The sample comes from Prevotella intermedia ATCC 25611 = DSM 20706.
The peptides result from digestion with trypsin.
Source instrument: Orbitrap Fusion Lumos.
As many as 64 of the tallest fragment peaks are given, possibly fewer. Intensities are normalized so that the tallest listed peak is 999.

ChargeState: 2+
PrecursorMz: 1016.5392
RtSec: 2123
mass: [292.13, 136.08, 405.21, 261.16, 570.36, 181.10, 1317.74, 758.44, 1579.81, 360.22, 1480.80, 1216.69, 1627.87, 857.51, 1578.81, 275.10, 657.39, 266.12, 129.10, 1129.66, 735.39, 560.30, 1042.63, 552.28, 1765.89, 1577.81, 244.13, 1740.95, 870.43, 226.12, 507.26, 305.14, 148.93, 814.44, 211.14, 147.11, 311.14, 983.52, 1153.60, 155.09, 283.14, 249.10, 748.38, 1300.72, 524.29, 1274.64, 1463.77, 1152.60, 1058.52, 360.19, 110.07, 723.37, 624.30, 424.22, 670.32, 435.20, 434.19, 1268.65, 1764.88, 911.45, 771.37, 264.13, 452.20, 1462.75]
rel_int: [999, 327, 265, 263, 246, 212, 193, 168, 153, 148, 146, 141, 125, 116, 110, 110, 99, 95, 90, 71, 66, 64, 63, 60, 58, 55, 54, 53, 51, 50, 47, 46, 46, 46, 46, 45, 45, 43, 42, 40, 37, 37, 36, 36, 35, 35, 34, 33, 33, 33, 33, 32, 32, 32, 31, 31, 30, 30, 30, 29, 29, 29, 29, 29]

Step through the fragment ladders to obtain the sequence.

Neutral mass 2031.064 Da (precursor m/z 1016.5392, 2+).

y series, read from the C-terminus, beginning at water plus a proton (19.018):
y1 147.11: +128.09 = K
y2 261.16: +114.05 = N
y3 360.22: +99.06 = V
y5 570.36: +210.14 = a gap that could be L/I + P
y6 657.39: +87.03 = S
y7 758.44: +101.05 = T
y8 857.51: +99.07 = V
y9 1042.63: +185.12 = K(+57.02)
y10 1129.66: +87.03 = S
y11 1216.69: +87.03 = S
y12 1317.74: +101.05 = T
y13 1480.80: +163.06 = Y
y14 1627.87: +147.07 = F
y15 1740.95: +113.08 = L/I
How far from the last y ion to MH+? 291.12 = a gap that could be Q + Y

For the b series, read from the N-terminus and start from a proton (1.007):
b2 292.13: +291.12 = a gap that could be Q + Y
b3 405.21: +113.08 = L/I
b4 552.28: +147.07 = F
b ion 1274.64: +722.36 = residues left unassigned

These steps get as far as [291.12]LFYTSSK(cam)VTS[210.14]VNK, leaving the gaps open. L is written for L/I.

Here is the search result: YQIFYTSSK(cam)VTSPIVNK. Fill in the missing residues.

YQ accounts for the 291.12 gap (calc. 291.122).
PI accounts for the 210.14 gap (calc. 210.137).
Calculated mass 2031.068 Da; observed 2031.064 Da.

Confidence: probable, 90%
Peak assignments:
mz,ion
129.10,y1-H2O+
136.08,Y immonium
147.11,y1+
211.14,internal PI
244.13,y2-NH3+
261.16,y2+
264.13,a2+
275.10,b2-NH3+
283.14,internal FY-CO
292.13,b2+
311.14,internal FY
360.19,internal SSK(cam)
360.22,y3+
405.21,b3+
424.22,internal IFY
524.29,a4+
552.28,b4+
570.36,y5+
657.39,y6+
758.44,y7+
814.44,y14++
857.51,y8+
1042.63,y9+
1129.66,y10+
1216.69,y11+
1274.64,b10+
1300.72,y12-NH3+
1317.74,y12+
1463.77,y13-NH3+
1480.80,y13+
1627.87,y14+
1740.95,y15+